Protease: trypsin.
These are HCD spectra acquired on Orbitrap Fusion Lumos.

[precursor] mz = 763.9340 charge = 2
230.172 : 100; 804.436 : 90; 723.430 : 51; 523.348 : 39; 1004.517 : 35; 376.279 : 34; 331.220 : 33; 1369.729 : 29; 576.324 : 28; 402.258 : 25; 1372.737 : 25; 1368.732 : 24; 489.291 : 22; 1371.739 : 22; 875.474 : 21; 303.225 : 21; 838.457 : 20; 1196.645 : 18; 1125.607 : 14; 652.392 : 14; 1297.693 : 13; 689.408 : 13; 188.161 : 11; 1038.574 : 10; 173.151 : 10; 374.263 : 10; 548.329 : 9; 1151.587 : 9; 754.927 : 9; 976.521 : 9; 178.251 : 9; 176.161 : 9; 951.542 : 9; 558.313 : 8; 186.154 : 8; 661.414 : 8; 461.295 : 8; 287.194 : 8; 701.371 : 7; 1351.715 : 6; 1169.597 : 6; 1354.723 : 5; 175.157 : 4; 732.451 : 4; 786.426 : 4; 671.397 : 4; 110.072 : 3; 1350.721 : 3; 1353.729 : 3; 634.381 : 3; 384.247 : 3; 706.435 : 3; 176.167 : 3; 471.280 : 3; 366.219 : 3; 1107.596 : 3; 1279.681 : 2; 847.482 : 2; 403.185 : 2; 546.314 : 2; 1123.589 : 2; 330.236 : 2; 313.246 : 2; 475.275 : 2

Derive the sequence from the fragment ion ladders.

The precursor appears at m/z 763.9340 with charge 2+; its neutral mass is 1525.853 Da.

Reading the y ions from the C-terminus, with water plus a proton (19.018) as the start:
y1 376.279: +357.261 = K(+229.16)
y2 523.348: +147.069 = F
y3 652.392: +129.044 = E
y4 723.430: +71.038 = A
y5 838.457: +115.027 = D
y6 951.542: +113.085 = L/I
y7 1038.574: +87.032 = S
y8 1125.607: +87.033 = S
y9 1196.645: +71.038 = A
Beyond the last y ion, up to the whole peptide (MH+): 330.22 = T with the terminal +229.16

b ladder from the N-terminus, baseline proton = 1.007:
b1 331.220: +330.213 = T with the terminal +229.16
b2 402.258: +71.038 = A
b3 489.291: +87.033 = S
b4 576.324: +87.033 = S
b5 689.408: +113.084 = L/I
b6 804.436: +115.028 = D
b7 875.474: +71.038 = A
b8 1004.517: +129.043 = E
b9 1151.587: +147.070 = F
From the last b ion up to MH+ less water: 357.26 = K(+229.16)

matched_peptide = (+229.16)-TASSLDAEFK(+229.16); calculated_mass = 1525.839 Da. These steps cannot tell L from I.

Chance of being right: 99%
Explained peaks:
230.172 → intact tag
804.436 → b6+
723.430 → y4+
523.348 → y2+
1004.517 → b8+
376.279 → y1+
331.220 → b1+
576.324 → b4+
402.258 → b2+
489.291 → b3+
875.474 → b7+
303.225 → a1+
838.457 → y5+
1196.645 → y9+
1125.607 → y8+
652.392 → y3+
689.408 → b5+
1038.574 → y7+
374.263 → a2+
548.329 → a4+
1151.587 → b9+
754.927 → precursor-H2O++
976.521 → a8+
951.542 → y6+
558.313 → b4-H2O+
661.414 → a5+
461.295 → a3+
786.426 → b6-H2O+
671.397 → b5-H2O+
634.381 → y3-H2O+
384.247 → b2-H2O+
471.280 → b3-H2O+
1107.596 → y8-H2O+
847.482 → a7+
403.185 → int(SSLD)
1123.589 → a9+